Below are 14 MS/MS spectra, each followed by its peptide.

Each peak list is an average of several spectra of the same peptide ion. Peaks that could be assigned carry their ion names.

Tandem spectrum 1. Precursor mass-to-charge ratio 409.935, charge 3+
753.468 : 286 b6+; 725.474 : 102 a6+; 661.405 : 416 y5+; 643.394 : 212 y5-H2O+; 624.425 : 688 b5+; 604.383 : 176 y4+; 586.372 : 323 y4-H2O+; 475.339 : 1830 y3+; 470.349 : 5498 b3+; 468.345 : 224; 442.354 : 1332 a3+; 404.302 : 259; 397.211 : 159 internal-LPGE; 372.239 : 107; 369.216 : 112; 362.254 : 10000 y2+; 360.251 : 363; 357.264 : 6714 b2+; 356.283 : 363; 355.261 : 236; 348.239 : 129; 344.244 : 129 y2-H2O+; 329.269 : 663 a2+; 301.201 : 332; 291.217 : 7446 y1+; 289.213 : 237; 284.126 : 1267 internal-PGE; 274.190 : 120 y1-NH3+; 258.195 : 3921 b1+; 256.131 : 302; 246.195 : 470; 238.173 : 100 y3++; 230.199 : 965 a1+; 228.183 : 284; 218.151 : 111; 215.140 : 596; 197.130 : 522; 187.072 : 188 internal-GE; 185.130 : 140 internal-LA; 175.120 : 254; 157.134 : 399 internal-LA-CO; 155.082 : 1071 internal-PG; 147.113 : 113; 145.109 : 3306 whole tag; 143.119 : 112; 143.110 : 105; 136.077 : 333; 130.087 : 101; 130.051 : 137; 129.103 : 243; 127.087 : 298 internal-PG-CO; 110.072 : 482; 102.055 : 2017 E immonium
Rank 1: [+144.1021]-LVLPGELAK[+144.1021]
How sure: 99%

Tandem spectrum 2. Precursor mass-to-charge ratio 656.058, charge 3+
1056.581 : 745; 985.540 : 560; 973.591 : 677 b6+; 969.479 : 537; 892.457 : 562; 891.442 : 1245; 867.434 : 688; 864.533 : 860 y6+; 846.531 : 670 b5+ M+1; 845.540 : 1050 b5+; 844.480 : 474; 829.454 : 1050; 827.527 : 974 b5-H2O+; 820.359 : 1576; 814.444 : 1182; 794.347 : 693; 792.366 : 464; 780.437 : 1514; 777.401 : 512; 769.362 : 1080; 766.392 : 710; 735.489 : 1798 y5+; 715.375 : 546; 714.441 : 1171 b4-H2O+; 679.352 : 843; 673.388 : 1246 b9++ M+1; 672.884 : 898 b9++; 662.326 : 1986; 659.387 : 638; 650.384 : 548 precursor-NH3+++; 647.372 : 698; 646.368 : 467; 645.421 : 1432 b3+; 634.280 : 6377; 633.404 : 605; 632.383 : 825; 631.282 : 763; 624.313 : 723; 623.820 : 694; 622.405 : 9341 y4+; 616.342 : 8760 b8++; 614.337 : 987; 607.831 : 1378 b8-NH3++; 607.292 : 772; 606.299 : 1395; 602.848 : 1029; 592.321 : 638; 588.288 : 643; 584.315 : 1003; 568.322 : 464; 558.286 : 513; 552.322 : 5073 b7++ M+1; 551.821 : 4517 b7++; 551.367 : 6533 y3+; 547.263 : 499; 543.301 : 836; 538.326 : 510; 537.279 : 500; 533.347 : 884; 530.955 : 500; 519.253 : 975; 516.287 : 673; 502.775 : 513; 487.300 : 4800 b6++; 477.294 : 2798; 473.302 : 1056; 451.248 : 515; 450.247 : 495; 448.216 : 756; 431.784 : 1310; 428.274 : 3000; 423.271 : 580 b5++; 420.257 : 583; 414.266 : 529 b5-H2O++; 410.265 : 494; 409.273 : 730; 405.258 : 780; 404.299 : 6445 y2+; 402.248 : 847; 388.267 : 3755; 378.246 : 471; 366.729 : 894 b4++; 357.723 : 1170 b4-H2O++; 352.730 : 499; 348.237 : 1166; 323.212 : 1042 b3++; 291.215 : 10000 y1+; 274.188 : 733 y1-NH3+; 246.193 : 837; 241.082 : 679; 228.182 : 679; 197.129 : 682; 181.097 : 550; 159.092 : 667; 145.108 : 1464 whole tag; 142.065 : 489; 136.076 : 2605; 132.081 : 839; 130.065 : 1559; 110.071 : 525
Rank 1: [+144.1021]-K[+144.1021]VESLQEEIAFLK[+144.1021]
How sure: 99%

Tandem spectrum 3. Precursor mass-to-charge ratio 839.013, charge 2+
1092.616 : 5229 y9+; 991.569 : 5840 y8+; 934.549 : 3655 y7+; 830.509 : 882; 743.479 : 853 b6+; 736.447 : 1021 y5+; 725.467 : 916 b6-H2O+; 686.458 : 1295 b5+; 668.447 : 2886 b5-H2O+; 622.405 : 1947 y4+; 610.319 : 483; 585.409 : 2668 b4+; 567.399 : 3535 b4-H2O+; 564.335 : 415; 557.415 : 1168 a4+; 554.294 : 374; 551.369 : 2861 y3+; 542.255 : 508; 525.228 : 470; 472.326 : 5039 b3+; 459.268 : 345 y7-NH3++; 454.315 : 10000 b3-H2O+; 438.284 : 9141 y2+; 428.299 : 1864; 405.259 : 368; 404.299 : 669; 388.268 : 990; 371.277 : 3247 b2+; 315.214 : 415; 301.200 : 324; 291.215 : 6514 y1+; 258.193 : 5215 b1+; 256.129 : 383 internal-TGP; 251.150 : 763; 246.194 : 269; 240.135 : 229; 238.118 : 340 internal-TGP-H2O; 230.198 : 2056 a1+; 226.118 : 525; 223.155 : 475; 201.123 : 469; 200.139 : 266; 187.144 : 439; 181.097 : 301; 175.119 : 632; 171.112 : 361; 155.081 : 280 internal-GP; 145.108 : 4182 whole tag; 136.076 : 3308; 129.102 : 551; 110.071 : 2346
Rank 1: [+144.1021]-IITLTGPTNAIFK[+144.1021]
How sure: 99%

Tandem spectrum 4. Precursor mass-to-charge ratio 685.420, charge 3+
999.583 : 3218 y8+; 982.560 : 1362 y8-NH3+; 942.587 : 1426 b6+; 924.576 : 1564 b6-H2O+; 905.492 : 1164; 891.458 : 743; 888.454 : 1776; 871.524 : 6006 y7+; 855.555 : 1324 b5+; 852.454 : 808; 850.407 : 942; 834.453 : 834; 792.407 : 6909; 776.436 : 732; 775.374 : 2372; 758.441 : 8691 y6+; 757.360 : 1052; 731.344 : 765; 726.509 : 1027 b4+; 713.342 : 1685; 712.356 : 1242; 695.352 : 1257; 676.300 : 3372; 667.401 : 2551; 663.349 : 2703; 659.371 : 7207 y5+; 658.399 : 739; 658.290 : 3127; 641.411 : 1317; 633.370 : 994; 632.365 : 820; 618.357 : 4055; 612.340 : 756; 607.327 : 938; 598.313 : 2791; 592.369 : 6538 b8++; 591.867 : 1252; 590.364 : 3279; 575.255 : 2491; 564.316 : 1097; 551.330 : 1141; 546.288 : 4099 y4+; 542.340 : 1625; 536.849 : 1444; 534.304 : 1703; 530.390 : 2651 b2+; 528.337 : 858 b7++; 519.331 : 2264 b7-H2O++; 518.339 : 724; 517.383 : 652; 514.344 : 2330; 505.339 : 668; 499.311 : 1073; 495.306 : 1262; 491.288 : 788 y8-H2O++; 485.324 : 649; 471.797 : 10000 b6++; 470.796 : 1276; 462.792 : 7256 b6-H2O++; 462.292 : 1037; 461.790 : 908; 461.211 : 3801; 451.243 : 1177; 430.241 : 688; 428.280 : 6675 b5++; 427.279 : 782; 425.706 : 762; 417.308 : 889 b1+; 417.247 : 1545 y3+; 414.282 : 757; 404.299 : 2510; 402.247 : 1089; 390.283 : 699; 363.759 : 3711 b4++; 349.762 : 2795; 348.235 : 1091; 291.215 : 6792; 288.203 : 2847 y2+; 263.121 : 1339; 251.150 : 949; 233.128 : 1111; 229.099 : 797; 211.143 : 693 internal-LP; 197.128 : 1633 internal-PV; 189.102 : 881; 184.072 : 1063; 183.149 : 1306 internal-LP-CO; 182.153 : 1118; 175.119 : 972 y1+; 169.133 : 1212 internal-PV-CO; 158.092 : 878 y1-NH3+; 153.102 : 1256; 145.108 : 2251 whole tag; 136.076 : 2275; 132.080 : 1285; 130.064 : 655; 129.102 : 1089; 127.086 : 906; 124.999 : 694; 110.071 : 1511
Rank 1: [+144.1021]-K[+144.1021]LPVESIQIVLEELR
How sure: 99%

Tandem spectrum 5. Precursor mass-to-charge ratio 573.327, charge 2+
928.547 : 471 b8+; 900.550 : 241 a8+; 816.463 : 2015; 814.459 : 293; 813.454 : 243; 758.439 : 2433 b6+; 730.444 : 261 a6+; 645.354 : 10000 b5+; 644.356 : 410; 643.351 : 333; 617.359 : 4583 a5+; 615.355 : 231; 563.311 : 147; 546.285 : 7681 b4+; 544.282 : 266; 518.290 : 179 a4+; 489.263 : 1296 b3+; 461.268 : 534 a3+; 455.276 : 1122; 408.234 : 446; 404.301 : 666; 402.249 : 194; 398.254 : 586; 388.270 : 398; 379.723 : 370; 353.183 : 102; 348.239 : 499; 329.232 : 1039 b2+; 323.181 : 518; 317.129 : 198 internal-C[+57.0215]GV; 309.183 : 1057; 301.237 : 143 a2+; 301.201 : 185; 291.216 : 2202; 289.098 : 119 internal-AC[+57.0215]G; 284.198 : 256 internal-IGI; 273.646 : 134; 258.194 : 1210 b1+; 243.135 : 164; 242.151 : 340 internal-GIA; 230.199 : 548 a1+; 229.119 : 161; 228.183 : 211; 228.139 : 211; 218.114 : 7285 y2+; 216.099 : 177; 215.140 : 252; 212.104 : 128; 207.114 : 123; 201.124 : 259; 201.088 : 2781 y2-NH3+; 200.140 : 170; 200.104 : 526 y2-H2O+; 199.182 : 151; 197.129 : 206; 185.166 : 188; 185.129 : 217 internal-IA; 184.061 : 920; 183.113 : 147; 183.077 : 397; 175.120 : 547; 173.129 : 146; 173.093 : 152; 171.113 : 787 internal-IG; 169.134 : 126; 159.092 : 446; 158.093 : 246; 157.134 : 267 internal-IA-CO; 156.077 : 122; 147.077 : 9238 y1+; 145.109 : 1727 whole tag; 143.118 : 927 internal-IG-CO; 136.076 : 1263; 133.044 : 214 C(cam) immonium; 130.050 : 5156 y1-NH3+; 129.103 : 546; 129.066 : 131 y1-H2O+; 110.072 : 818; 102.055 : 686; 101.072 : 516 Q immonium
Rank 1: [+144.1021]-LAC[+57.0215]GVIGIAQ
How sure: 99%

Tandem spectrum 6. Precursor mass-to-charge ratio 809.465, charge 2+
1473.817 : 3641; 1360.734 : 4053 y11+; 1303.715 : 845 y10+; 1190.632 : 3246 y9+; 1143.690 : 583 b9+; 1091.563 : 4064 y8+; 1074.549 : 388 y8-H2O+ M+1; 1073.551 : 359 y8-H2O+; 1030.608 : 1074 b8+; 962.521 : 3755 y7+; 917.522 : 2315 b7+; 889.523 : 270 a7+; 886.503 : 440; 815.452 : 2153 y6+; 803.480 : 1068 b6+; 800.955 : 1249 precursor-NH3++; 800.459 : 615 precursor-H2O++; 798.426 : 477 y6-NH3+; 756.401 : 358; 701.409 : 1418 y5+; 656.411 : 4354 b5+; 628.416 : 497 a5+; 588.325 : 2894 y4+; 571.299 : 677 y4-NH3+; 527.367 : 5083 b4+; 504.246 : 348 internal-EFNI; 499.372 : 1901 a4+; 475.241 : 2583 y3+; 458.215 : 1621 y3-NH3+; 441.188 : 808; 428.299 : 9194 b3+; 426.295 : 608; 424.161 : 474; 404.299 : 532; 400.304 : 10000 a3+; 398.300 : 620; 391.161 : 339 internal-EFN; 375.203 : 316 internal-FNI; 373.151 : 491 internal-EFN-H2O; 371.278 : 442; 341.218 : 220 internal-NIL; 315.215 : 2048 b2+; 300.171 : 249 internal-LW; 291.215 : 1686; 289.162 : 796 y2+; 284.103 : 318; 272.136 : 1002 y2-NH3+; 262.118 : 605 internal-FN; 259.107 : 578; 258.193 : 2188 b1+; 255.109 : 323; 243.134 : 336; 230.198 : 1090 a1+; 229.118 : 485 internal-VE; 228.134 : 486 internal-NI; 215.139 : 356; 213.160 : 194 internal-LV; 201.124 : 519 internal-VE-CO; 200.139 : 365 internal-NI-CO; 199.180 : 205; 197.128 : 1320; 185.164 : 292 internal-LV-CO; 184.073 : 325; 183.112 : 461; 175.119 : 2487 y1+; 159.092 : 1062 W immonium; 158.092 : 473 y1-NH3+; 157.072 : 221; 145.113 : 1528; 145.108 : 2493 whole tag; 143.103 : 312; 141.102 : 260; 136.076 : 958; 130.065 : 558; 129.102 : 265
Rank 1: [+144.1021]-LGLVEFNILWNR
How sure: 99%

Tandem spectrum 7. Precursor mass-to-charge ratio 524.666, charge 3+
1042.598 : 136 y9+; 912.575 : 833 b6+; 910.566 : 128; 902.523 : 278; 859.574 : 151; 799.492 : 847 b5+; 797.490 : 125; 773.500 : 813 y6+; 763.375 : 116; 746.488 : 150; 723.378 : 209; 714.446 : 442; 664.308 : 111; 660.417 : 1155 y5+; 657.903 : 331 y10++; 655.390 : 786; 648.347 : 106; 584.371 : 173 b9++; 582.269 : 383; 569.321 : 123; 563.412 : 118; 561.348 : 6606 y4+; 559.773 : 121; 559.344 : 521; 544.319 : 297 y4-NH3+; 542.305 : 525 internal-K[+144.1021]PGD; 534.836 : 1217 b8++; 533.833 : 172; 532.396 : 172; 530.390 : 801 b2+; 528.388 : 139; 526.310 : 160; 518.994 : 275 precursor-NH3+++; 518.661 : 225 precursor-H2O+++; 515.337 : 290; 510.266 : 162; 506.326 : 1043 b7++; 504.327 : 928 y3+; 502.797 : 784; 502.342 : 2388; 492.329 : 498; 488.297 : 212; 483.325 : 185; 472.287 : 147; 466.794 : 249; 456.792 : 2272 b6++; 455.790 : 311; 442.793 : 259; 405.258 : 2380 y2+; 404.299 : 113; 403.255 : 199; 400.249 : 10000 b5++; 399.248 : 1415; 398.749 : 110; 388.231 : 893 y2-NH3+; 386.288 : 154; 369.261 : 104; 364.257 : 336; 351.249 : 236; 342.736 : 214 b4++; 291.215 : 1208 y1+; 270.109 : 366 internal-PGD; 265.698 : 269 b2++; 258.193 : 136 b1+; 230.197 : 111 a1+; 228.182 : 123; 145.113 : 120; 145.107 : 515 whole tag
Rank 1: [+144.1021]-LK[+144.1021]PGDLVGVNK[+144.1021]
How sure: 99%

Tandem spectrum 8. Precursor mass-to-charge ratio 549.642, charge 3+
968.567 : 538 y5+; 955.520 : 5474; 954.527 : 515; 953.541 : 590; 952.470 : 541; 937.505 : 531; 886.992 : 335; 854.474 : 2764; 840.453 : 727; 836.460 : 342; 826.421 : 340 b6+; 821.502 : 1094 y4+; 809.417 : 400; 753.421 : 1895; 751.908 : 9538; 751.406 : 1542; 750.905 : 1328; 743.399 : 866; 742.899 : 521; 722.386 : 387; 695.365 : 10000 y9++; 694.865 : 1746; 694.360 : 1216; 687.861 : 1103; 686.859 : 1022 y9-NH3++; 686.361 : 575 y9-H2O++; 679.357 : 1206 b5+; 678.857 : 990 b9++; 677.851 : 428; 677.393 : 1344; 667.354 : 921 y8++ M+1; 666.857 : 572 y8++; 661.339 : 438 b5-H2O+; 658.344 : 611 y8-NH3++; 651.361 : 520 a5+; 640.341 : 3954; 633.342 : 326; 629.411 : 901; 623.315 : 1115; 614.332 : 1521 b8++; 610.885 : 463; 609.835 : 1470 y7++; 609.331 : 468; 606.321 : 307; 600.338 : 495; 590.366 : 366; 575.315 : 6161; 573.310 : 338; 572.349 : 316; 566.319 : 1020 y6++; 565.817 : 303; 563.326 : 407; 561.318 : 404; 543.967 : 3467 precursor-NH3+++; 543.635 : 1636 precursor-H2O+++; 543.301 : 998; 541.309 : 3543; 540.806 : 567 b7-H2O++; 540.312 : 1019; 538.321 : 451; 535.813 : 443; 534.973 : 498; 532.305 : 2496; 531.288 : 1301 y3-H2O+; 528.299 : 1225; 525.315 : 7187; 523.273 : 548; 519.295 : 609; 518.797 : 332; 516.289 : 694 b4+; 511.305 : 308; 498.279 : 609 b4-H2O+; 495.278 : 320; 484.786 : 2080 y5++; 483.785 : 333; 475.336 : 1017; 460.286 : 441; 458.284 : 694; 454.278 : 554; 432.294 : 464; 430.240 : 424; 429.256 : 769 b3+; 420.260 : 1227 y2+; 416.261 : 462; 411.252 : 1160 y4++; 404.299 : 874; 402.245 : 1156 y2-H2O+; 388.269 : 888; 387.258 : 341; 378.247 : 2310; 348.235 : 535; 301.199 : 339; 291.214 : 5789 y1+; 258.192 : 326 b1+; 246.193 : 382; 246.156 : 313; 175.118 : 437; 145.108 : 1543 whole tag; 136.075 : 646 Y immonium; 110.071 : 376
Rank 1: [+144.1021]-IGNSYFK[+144.1021]EEK[+144.1021]
How sure: 99%

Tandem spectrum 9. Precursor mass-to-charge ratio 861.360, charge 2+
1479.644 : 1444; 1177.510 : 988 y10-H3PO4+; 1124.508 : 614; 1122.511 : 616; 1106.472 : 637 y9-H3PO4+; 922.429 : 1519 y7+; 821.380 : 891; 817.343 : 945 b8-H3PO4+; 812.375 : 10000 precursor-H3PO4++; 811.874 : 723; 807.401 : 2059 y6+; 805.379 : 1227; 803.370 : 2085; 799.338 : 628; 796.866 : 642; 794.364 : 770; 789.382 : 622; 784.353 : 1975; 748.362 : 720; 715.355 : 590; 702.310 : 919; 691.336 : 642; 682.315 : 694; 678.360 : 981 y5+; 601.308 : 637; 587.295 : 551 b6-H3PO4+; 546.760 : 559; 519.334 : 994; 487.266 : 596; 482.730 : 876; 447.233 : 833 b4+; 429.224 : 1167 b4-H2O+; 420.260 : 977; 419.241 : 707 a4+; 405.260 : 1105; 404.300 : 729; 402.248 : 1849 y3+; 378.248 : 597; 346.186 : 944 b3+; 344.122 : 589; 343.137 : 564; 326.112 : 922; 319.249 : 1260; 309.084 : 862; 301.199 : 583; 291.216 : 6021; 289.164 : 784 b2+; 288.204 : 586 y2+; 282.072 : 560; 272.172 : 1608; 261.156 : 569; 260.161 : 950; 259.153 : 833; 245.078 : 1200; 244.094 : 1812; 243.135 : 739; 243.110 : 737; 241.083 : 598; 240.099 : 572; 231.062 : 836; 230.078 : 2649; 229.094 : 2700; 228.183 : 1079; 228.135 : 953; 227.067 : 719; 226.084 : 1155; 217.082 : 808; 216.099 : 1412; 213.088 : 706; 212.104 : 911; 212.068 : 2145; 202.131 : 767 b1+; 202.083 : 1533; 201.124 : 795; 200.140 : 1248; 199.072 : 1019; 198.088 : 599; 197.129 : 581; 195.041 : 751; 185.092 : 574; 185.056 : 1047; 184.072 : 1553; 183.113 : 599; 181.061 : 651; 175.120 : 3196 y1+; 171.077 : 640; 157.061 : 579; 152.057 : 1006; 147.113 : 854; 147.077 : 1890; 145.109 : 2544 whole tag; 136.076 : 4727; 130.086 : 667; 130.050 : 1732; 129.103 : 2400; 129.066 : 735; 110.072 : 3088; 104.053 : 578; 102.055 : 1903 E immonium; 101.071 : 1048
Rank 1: [+144.1021]-GSGTAS[+79.9663]DDEFENLR
How sure: 95%

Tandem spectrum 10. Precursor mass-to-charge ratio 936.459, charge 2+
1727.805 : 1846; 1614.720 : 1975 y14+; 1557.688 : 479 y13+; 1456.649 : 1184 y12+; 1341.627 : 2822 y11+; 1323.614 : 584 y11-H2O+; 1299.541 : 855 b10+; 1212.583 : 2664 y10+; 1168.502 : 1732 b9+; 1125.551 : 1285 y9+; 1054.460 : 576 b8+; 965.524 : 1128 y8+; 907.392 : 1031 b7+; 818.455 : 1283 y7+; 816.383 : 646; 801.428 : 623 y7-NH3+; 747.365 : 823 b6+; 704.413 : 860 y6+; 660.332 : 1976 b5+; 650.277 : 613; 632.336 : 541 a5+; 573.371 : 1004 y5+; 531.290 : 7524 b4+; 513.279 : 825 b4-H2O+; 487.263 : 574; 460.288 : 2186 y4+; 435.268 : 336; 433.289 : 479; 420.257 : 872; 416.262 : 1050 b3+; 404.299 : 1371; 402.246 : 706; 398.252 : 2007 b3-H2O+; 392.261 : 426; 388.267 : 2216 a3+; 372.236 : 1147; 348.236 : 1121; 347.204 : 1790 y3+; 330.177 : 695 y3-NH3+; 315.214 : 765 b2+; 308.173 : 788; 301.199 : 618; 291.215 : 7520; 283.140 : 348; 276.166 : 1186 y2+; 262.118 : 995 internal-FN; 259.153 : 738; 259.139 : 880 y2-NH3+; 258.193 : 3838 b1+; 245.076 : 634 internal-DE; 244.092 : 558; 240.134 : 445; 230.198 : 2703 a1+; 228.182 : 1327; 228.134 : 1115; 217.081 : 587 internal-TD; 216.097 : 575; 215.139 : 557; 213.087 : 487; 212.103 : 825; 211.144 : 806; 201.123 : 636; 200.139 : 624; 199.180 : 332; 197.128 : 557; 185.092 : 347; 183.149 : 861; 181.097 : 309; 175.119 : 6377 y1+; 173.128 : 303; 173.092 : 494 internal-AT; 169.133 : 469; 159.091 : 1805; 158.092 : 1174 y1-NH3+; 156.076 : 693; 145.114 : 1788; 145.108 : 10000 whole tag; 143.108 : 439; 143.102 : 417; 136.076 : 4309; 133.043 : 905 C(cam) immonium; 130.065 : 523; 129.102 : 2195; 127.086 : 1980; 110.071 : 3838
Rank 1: [+144.1021]-LGTDESC[+57.0215]FNMILATR
How sure: 99%

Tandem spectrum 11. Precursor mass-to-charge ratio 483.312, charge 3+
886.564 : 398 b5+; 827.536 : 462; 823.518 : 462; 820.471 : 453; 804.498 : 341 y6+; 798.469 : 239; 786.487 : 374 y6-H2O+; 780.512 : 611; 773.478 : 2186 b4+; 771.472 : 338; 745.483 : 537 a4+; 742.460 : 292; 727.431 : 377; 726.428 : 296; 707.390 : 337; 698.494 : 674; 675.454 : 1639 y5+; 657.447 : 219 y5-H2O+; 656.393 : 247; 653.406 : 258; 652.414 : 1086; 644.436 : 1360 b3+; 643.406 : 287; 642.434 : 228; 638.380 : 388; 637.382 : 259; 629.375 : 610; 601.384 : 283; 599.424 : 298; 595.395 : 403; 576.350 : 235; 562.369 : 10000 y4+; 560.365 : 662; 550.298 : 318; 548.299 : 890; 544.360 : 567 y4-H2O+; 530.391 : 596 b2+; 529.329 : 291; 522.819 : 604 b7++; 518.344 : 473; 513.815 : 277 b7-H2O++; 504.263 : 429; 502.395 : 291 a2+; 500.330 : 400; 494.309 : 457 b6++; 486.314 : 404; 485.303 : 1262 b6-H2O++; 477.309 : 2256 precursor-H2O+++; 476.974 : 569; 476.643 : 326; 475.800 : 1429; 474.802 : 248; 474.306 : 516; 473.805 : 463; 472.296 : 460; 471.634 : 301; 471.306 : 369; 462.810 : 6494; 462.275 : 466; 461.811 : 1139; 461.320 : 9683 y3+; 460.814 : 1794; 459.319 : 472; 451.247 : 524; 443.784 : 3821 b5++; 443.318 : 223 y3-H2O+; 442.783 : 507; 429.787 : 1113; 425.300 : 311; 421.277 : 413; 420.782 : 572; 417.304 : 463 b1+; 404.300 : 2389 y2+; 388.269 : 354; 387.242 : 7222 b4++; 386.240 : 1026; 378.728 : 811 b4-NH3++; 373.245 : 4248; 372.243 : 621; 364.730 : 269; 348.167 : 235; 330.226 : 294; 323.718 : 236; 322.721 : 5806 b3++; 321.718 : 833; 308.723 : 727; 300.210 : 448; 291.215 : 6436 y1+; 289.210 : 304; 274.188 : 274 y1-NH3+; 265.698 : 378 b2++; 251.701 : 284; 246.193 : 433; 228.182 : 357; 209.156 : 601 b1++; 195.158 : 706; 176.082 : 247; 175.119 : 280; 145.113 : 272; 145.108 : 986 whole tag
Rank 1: [+144.1021]-K[+144.1021]INELTGIK[+144.1021]
How sure: 99%

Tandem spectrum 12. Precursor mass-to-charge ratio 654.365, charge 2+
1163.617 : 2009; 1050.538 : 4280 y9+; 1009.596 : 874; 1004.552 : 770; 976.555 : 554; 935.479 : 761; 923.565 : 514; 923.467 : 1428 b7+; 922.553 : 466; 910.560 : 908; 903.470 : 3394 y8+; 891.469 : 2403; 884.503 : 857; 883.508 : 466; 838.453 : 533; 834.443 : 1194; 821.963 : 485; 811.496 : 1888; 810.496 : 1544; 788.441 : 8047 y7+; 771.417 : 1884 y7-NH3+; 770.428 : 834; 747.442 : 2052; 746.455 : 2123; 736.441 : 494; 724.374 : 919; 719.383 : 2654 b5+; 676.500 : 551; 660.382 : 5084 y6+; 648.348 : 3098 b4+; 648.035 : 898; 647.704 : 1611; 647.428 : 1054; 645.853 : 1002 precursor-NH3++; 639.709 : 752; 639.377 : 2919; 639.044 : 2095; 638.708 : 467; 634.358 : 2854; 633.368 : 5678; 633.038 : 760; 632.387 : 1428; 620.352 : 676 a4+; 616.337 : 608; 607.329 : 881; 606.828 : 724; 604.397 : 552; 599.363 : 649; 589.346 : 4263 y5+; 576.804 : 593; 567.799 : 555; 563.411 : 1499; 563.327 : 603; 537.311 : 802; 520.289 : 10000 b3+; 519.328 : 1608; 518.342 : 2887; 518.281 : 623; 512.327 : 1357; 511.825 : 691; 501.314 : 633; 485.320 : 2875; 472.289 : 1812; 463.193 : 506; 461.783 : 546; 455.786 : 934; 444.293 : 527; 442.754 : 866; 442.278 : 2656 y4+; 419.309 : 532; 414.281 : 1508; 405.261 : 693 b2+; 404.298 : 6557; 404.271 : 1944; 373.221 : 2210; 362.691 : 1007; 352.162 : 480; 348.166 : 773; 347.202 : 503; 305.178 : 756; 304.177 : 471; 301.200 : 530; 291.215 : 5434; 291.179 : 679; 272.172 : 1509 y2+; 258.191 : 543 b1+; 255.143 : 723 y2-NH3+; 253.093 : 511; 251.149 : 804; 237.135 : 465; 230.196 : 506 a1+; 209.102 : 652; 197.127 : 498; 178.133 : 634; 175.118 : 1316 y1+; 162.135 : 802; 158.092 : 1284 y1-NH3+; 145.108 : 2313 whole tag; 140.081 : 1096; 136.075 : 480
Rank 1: [+144.1021]-LFDQAFGLPR
How sure: 99%

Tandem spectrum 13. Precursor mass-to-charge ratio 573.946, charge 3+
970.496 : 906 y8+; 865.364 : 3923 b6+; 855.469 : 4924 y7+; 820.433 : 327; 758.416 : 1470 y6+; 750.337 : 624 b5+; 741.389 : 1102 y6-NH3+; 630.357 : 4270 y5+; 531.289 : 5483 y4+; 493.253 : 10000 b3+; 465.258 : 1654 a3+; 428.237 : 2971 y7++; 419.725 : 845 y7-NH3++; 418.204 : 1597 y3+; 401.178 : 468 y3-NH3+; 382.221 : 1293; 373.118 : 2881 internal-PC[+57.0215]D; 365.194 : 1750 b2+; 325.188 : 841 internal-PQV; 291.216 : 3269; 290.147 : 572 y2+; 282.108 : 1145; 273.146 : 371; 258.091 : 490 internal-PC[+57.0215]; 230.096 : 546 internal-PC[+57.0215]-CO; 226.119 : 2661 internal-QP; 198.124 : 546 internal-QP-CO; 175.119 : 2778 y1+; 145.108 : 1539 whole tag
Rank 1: [+144.1021]-GYQPC[+57.0215]DPQVIQDR
How sure: 99%

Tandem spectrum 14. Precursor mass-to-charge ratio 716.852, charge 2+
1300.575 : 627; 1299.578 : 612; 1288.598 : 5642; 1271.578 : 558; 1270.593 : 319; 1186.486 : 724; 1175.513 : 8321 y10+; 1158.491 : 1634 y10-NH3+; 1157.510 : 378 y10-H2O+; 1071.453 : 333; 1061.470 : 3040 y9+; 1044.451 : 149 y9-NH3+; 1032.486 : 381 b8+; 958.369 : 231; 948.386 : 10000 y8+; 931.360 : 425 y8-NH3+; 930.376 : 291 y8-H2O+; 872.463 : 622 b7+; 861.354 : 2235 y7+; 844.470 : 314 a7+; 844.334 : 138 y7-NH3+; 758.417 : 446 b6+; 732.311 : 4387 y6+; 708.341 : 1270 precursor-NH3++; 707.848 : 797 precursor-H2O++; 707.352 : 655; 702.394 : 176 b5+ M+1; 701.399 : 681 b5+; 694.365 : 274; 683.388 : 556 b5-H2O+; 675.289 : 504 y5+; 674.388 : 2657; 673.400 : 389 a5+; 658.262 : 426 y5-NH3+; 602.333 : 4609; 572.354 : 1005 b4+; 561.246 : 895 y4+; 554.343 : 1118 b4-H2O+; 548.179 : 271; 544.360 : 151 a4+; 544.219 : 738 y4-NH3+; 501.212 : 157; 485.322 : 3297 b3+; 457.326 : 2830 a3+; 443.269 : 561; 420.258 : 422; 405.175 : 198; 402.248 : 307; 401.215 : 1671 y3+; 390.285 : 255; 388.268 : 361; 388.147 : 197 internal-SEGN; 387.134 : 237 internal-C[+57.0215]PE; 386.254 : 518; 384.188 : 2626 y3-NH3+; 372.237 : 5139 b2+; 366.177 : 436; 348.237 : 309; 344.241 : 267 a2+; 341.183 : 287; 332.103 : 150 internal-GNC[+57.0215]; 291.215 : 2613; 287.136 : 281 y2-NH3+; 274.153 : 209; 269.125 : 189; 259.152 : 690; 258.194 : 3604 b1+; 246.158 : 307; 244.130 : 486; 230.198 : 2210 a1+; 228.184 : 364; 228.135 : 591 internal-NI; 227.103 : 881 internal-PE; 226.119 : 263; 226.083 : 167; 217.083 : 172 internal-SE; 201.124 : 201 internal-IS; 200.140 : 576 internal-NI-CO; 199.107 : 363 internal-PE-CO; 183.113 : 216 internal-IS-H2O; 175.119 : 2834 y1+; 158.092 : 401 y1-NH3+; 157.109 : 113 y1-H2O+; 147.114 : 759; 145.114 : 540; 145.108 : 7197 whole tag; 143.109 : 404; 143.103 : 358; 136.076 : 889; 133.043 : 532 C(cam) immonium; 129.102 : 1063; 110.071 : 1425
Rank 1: [+144.1021]-INISEGNC[+57.0215]PER
How sure: 99%

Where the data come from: Biological source: Plasmodium falciparum. Fragmentation by HCD.